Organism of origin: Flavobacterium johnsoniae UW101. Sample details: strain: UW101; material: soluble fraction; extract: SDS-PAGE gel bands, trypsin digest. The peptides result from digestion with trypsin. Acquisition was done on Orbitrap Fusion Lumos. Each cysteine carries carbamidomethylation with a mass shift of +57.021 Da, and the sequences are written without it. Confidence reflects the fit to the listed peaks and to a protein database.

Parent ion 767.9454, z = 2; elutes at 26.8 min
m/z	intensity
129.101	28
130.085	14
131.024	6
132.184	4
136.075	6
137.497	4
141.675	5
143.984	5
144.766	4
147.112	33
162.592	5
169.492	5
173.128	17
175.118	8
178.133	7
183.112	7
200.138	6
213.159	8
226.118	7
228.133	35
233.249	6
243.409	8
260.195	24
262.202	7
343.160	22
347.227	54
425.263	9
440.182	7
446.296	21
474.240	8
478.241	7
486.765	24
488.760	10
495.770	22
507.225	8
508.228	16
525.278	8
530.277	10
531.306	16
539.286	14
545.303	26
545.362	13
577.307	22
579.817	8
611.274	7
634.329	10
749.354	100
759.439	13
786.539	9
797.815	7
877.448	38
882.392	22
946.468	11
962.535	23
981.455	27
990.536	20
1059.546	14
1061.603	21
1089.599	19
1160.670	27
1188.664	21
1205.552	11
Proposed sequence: RYASVGDKIVVSIK
Conf.: very high
PTMs: none
Chemical formula: C69H119N19O20
Share of listed intensity explained: 61%
Cleavages seen: 10 of 13
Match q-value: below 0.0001
Source protein: Large ribosomal subunit protein uL14 (rplN, A5FMZ0)
Peak annotations: 147.112 y1 | 260.195 y2 | 347.227 y3 | 446.296 y4 | 545.362 y5 | 786.539 y7 | 478.241 b4 | 577.307 b5 | 634.329 b6 | 749.354 b7 | 877.448 b8 | 990.536 b9 | 495.770 b9(2+) | 1089.599 b10 | 545.303 b10(2+) | 1188.664 b11 | 129.101 y1-H2O | 130.085 y1-NH3 | 486.765 b9-H2O(2+) | 962.535 a9 | 1061.603 a10 | 1160.670 a11 | 759.439 p-NH3(2+) | 213.159 IV internal | 136.075 Imm-Y